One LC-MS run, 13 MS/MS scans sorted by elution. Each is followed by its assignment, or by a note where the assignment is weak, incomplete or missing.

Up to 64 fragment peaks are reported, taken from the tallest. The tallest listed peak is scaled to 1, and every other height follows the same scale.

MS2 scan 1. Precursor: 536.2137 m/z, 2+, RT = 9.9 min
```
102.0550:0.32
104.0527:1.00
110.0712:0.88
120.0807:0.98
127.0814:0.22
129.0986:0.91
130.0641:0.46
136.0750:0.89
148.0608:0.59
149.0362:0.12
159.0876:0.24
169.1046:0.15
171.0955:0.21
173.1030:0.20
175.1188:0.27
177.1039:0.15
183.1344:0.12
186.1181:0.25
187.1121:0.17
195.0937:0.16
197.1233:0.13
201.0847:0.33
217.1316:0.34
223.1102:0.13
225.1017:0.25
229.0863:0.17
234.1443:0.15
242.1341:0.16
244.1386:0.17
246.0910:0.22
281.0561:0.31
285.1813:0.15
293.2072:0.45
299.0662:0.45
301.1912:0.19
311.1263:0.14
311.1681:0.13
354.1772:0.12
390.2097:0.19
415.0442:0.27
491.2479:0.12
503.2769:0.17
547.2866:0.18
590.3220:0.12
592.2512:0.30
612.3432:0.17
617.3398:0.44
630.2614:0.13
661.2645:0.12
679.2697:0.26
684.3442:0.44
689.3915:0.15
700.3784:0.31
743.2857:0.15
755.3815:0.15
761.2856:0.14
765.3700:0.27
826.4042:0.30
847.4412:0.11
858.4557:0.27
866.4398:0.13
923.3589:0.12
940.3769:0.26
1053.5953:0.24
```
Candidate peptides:
1) MNFSHGSYE 70%
Neutral mass: 1070.413 Da
Annotation: 102.06 imm. E, 104.05 imm. M, 110.07 imm. H, 120.08 imm. F, 136.08 imm. Y, 148.06 y(1), 246.09 b(2), 311.13 y(2), 661.26 y(6)-H2O, 679.27 y(6), 923.36 y(8)-NH3, 940.38 y(8)

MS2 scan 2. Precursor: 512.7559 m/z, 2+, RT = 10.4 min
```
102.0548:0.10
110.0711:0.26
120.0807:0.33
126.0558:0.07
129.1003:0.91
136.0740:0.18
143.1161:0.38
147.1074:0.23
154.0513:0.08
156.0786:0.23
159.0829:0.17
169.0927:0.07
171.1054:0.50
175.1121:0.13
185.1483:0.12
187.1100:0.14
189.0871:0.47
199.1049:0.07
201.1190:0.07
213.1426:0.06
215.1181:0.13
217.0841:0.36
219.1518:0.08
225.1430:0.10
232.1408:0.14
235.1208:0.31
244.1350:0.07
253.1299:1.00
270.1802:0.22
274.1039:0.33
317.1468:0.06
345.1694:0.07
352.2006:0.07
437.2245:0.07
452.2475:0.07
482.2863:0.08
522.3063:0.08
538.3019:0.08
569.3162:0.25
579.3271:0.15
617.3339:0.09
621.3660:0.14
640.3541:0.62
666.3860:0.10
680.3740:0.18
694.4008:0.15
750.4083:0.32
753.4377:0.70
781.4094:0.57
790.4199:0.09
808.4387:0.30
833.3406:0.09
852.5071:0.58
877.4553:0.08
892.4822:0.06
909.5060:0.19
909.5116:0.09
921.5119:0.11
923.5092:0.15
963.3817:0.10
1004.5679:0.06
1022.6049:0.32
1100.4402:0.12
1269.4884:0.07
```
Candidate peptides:
1) SEGATGGLVPH 99%
Neutral mass: 1023.497 Da
Annotation: 102.05 imm. E, 110.07 imm. H, 156.08 y(1), 189.09 a(2), 217.08 b(2), 235.12 y(2)-H2O, 253.13 y(2), 270.18 int. GLV, 274.10 b(3), 352.20 y(3), 522.31 y(5), 579.33 y(6), 680.37 y(7), 790.42 y(9)-H2O, 808.44 y(9)

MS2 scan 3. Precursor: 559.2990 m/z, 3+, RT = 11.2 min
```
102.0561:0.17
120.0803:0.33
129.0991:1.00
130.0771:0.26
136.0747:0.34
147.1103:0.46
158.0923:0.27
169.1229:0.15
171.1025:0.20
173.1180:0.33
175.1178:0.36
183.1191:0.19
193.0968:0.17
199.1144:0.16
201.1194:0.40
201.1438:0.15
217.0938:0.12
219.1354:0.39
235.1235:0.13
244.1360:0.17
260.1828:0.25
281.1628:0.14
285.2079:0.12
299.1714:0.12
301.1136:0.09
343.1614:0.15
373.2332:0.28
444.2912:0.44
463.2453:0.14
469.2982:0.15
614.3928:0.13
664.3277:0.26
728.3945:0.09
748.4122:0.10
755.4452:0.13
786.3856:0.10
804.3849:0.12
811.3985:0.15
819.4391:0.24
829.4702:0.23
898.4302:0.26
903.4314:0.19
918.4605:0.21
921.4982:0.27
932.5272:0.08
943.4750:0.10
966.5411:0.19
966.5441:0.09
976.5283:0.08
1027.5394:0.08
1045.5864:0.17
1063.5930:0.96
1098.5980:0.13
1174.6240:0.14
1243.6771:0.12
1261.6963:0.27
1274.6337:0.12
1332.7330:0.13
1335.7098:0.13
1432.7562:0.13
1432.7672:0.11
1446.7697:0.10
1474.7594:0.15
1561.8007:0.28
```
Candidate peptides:
1) IDNAPTPHNTPASVLK selected as M+1 99%
Neutral mass: 1674.875 Da (M+1 peak)
Annotation: 147.11 y(1), 301.11 int. DNA, 343.16 b(3), 614.39 y(6), 829.47 y(8), 966.54 y(9), 1045.59 y(10)-H2O, 1063.59 y(10), 1243.68 y(12)-H2O, 1261.70 y(12), 1332.73 y(13), 1446.77 y(14), 1561.80 y(15)

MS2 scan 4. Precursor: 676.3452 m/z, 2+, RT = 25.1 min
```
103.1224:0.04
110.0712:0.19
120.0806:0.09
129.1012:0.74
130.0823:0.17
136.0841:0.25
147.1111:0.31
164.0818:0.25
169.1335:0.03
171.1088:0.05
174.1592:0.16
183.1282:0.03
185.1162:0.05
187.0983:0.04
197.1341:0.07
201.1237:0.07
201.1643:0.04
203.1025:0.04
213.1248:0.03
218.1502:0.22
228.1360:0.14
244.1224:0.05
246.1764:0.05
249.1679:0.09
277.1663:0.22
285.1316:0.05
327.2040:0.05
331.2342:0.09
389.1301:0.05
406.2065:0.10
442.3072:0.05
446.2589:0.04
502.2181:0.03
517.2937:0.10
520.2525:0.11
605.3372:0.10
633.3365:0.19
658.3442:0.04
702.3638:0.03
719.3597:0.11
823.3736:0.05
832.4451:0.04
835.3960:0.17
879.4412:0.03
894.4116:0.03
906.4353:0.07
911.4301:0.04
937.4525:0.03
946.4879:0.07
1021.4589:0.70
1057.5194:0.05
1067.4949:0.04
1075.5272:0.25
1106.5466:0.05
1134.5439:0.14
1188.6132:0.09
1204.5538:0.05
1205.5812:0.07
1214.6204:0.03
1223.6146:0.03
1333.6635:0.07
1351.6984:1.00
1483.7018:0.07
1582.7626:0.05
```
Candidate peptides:
1) (+26)-HLENISDADIAK 85%
Neutral mass: 1350.676 Da
Annotation: 110.07 imm. H, 129.10 y(1)-H2O, 147.11 y(1), 164.08 b(1), 201.12 y(2)-NH3, 218.15 y(2), 228.14 int. NI, 249.17 a(2), 277.17 b(2), 331.23 y(3), 389.13 int. SDAD, 406.21 b(3), 446.26 y(4), 517.29 y(5), 520.25 b(4), 605.34 a(5), 633.34 b(5), 702.36 b(6)-H2O, 719.36 y(7), 832.45 y(8), 835.40 b(7), 906.44 b(8), 946.49 y(9), 1021.46 b(9), 1057.52 y(10)-H2O, 1075.53 y(10), 1106.55 a(10), 1134.54 b(10), 1188.61 y(11), 1205.58 b(11)

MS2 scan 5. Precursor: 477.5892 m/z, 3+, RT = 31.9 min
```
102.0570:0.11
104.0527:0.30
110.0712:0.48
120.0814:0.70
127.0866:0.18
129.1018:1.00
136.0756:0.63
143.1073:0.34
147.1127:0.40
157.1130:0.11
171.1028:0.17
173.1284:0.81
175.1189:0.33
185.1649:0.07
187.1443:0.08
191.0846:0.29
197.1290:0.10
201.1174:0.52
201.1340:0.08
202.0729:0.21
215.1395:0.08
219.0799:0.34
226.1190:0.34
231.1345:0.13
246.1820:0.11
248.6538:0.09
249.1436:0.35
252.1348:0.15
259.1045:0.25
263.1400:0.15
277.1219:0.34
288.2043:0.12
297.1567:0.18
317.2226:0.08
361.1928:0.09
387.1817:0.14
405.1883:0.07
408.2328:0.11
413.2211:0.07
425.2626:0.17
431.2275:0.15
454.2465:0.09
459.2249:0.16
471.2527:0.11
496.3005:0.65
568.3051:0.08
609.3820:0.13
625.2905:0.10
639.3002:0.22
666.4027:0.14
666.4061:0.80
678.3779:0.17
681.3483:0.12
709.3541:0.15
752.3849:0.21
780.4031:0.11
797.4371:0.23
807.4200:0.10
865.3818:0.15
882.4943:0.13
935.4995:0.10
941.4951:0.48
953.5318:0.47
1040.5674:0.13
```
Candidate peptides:
1) M(ox)AGLVGSMGIAHLR selected as M+2 75%
2) MSGLVGSMGIAHLR selected as M+2 25%
The fragments do not clearly separate these candidates.
Neutral mass: 1429.746 Da (M+2 peak)
Annotation for the leading candidate: 104.05 imm. M, 110.07 imm. H, 175.12 y(1), 191.08 a(2), 219.08 b(2), 248.65 y(4)²⁺, 288.20 y(2), 408.23 y(3)-NH3, 425.26 y(3), 471.25 y(9)²⁺, 496.30 y(4), 568.31 b(7)-CH4SO, 609.38 y(5), 666.41 y(6), 797.44 y(7), 941.50 y(9), 1040.57 y(10)

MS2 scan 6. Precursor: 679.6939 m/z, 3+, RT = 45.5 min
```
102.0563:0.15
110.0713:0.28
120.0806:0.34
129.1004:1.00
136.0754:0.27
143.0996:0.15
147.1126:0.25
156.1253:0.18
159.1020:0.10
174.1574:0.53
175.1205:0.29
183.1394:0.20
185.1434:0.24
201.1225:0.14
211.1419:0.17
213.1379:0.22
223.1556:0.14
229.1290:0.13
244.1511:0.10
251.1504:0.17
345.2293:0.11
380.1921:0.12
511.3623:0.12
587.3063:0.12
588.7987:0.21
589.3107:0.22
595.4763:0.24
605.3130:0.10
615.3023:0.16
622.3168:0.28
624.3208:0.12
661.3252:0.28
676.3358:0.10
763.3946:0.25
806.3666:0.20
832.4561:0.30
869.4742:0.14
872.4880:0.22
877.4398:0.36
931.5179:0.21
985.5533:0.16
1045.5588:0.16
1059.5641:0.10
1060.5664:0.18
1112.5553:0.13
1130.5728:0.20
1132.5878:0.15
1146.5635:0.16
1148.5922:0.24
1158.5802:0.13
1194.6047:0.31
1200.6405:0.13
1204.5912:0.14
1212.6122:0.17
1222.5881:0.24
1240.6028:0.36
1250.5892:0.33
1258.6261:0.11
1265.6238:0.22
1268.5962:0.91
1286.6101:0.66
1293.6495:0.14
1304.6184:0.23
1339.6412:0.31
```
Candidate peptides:
1) ELHLEPLVEVNSSAELTR selected as M+1 90%
Neutral mass: 2036.060 Da (M+1 peak)
Annotation: 102.06 a(1), 110.07 imm. H, 175.12 y(1), 380.19 b(3), 622.32 b(5), 763.39 y(7), 832.46 b(7), 877.44 y(8), 931.52 b(8), 1060.57 b(9)

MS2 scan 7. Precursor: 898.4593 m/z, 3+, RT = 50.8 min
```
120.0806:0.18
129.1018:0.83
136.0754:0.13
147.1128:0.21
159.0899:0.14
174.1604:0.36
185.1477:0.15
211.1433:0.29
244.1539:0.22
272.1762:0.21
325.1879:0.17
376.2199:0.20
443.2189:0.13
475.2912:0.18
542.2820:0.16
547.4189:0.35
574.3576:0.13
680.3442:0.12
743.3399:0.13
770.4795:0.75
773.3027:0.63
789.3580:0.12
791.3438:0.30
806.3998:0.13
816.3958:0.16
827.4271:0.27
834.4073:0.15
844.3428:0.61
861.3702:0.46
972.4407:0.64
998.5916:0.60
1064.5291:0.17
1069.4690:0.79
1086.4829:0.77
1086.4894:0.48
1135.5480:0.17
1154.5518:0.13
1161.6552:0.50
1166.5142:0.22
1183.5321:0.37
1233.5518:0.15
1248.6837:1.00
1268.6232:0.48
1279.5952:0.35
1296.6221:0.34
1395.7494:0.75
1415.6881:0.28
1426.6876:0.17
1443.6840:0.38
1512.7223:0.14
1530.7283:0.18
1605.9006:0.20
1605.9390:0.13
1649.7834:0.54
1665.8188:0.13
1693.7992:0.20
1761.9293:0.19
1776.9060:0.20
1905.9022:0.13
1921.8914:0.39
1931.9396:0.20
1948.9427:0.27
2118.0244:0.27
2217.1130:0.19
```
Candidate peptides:
1) RNEEEDAKNPLFSYVEPVVVASAK selected as M+2 99%
Neutral mass: 2692.356 Da (M+2 peak)
Annotation: 120.08 imm. F, 129.10 y(1)-H2O, 136.08 imm. Y, 147.11 y(1), 211.14 int. PL, 325.19 int. NPL, 376.22 y(4), 475.29 y(5), 574.36 y(6), 770.48 y(8), 773.30 b(6), 844.34 b(7), 972.44 b(8), 998.59 y(10), 1069.47 b(9)-NH3, 1086.48 b(9), 1161.66 y(11), 1166.51 b(10)-NH3, 1183.53 b(10), 1248.68 y(12), 1268.62 a(11), 1279.60 b(11)-NH3, 1296.62 b(11), 1395.75 y(13), 1415.69 a(12), 1426.69 b(12)-NH3, 1443.68 b(12), 1512.72 b(13)-H2O, 1530.73 b(13), 1605.90 y(15), 1693.80 b(14), 1921.89 b(16), 2118.02 b(18), 2217.11 b(19)

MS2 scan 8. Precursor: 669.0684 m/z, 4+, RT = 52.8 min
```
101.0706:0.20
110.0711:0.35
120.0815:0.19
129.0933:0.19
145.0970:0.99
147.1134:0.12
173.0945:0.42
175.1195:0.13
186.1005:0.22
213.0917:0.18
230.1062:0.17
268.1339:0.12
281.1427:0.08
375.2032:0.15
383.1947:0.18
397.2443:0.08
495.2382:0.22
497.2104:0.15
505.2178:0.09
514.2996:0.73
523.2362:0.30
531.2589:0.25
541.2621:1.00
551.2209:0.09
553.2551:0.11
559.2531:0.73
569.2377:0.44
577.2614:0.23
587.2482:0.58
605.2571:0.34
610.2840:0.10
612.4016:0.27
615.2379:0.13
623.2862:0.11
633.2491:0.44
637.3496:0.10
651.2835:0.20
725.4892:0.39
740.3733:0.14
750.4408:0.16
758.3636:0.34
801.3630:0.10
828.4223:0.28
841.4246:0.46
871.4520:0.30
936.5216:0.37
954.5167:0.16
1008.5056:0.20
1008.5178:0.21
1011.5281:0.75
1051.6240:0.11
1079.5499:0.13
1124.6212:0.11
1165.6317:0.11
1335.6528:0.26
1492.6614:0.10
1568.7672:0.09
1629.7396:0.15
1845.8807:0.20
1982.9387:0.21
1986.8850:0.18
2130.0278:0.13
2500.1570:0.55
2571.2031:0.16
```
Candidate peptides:
1) TAGGNAAFHNYINDFAHIEDPLER selected as M+1 95%
Neutral mass: 2672.244 Da (M+1 peak)
Annotation: 110.07 imm. H, 120.08 imm. F, 145.10 a(2), 173.09 b(2), 175.12 y(1), 514.30 y(4), 758.36 y(6), 871.45 y(7), 1008.51 y(8), 1079.55 y(9), 1568.77 y(13), 1845.88 y(15), 1982.94 y(16), 2130.03 y(17), 2500.16 y(22), 2571.20 y(23)

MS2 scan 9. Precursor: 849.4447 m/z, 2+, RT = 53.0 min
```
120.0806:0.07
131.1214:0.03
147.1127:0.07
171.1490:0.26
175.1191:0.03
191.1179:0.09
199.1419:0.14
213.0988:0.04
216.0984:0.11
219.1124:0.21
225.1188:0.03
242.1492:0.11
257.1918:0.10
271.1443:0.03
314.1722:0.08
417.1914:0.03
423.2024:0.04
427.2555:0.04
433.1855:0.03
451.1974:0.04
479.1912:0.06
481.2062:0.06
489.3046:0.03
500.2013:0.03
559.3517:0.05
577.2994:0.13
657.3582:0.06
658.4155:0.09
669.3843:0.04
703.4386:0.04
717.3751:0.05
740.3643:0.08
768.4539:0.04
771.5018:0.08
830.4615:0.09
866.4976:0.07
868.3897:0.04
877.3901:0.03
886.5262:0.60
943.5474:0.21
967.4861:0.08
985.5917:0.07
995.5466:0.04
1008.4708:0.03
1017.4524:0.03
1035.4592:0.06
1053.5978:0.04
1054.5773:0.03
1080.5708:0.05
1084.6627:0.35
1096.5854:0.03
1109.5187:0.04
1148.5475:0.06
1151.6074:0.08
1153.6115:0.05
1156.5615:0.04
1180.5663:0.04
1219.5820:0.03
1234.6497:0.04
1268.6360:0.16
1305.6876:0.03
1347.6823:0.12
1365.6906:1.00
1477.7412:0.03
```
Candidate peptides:
1) FALPN(deam)GTEYTLTGIAK selected as M+1 90%
Neutral mass: 1696.875 Da (M+1 peak)
Annotation: 120.08 imm. F, 147.11 y(1), 191.12 a(2), 219.11 b(2), 242.15 int. GIA, 489.30 y(5), 500.20 int. PN(deam)GTE, 703.44 y(7), 866.50 y(8), 995.55 y(9), 1096.59 y(10), 1153.61 y(11), 1268.64 y(12), 1347.68 y(13)-H2O, 1365.69 y(13)

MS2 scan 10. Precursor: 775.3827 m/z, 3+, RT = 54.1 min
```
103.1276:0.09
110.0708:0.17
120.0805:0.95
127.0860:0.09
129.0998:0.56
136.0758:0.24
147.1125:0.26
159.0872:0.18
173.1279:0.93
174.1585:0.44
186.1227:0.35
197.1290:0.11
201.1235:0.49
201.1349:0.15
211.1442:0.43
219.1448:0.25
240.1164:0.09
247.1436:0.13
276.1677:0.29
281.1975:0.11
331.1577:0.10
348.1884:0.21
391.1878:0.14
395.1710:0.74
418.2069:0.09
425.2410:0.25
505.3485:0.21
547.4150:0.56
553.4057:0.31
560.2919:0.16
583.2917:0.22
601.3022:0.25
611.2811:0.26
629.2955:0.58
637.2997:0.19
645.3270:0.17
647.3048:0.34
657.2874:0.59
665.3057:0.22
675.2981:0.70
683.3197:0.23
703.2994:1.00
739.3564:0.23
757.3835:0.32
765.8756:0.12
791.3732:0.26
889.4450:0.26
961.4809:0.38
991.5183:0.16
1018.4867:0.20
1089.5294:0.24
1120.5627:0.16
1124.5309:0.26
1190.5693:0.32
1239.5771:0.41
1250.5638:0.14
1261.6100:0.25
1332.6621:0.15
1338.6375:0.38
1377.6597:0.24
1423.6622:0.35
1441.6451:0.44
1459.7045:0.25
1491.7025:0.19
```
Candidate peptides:
1) SIFVGN(deam)ITTEATAESLEEHFK 60%
2) SIFVGNITTEATAESLEEHFK selected as M+1 30%
A deamidated peptide is hard to tell from a heavier isotope of the unmodified one.
Neutral mass: 2323.126 Da
Annotation for the leading candidate: 110.07 imm. H, 120.08 imm. F, 147.11 y(1), 173.13 a(2), 201.12 b(2), 348.19 b(3), 560.29 y(4), 601.30 b(6)-H2O, 889.45 y(7), 1018.49 y(8), 1089.53 y(9), 1190.57 y(10), 1261.61 y(11), 1491.70 y(13)

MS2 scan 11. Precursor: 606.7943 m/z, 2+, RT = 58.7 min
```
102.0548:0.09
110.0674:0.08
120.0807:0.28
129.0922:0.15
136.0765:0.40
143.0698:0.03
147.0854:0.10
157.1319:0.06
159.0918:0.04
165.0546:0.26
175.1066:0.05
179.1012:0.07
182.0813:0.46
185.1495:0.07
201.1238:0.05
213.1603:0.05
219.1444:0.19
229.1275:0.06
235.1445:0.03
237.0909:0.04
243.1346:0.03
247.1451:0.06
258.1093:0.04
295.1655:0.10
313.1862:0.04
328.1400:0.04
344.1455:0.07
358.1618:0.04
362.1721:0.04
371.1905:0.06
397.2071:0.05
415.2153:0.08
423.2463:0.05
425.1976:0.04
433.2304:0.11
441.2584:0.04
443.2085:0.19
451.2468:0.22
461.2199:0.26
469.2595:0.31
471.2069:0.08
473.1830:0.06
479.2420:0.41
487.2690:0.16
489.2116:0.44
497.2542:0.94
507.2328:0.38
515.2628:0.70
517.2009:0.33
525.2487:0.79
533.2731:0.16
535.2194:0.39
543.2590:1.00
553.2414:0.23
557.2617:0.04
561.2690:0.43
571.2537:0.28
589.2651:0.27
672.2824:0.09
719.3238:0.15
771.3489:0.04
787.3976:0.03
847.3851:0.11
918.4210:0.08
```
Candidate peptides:
1) FVDDLEQALY 85%
Neutral mass: 1211.574 Da
Annotation: 102.05 imm. E, 120.08 imm. F, 136.08 imm. Y, 182.08 y(1), 247.15 b(2), 295.17 y(2), 362.17 b(3), 719.32 b(6), 847.39 b(7), 918.42 b(8)

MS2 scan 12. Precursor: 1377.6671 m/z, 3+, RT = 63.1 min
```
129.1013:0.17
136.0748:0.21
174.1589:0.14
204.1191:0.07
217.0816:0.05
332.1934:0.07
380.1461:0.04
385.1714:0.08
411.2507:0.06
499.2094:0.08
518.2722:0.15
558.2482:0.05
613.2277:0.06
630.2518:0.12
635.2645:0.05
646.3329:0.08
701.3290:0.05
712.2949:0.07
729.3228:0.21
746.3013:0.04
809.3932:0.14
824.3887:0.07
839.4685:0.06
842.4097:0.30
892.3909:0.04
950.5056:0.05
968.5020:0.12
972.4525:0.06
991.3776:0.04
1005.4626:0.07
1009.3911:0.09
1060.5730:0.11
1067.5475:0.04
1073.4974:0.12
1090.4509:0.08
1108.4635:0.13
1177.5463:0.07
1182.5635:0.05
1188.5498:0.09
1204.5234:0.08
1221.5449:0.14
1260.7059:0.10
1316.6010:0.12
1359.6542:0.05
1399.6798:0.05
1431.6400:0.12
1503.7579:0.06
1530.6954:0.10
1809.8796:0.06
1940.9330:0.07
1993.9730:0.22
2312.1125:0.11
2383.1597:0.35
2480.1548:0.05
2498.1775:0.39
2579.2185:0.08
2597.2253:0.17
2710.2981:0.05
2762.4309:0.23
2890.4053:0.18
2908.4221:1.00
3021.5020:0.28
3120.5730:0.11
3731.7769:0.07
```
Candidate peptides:
1) TDYPGTENMVIPTIVN(deam)AGGKEPLTVVDQDTYYQWQGK selected as M+2 90%
Neutral mass: 4129.979 Da (M+2 peak)
Annotation: 129.10 y(1)-H2O, 136.07 imm. Y, 217.08 b(2), 332.19 y(3), 380.15 b(3), 385.17 int. PGTE, 518.27 y(4), 630.25 int. PGTENM, 635.26 b(6), 646.33 y(5), 746.30 b(7)-H2O, 809.39 y(6), 972.45 y(7), 991.38 b(9)-H2O, 1009.39 b(9), 1073.50 y(8), 1090.45 b(10)-H2O, 1108.46 b(10), 1188.55 y(9), 1204.52 b(11)-NH3, 1221.54 b(11), 1316.60 y(10), 1431.64 y(11), 1530.70 y(12), 1940.93 y(16), 2312.11 y(20), 2383.16 y(21), 2480.15 y(22)-H2O, 2498.18 y(22), 2579.22 y(23)-H2O, 2597.23 y(23), 2710.30 y(24), 2890.41 y(26)-H2O, 2908.42 y(26), 3021.50 y(27), 3120.57 y(28), 3731.78 y(34)-H2O

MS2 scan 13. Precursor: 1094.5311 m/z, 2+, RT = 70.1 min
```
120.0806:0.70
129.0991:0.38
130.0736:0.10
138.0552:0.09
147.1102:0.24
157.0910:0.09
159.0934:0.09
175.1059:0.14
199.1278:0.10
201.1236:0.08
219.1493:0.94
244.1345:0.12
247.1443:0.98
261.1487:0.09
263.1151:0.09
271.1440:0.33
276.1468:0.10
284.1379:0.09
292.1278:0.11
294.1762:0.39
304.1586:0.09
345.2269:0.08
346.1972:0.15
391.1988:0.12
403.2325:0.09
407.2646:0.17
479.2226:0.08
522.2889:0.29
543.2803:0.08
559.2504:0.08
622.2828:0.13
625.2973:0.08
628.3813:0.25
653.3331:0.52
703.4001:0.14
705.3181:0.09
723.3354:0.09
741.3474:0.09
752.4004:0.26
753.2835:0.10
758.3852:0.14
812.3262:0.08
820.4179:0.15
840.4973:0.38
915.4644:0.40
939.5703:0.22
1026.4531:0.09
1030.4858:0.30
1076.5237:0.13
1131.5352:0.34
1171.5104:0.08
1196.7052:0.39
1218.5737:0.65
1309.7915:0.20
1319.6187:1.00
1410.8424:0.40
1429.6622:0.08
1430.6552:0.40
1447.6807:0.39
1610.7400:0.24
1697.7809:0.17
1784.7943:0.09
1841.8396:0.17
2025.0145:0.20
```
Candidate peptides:
1) FVVGSSYQTSTDYVMDIFK selected as M+1 90%
Neutral mass: 2187.048 Da (M+1 peak)
Annotation: 120.08 imm. F, 147.11 y(1), 219.15 a(2), 247.14 b(2), 292.13 int. YQ, 294.18 y(2), 403.23 b(4), 407.26 y(3), 522.29 y(4), 653.33 y(5), 752.40 y(6), 915.46 y(7), 1030.49 y(8), 1131.54 y(9), 1218.57 y(10), 1319.62 y(11), 1429.66 y(12)-H2O, 1430.66 y(12)-NH3, 1447.68 y(12), 1610.74 y(13), 1697.78 y(14), 1784.79 y(15), 1841.84 y(16)

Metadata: For digestion, trypsin was used.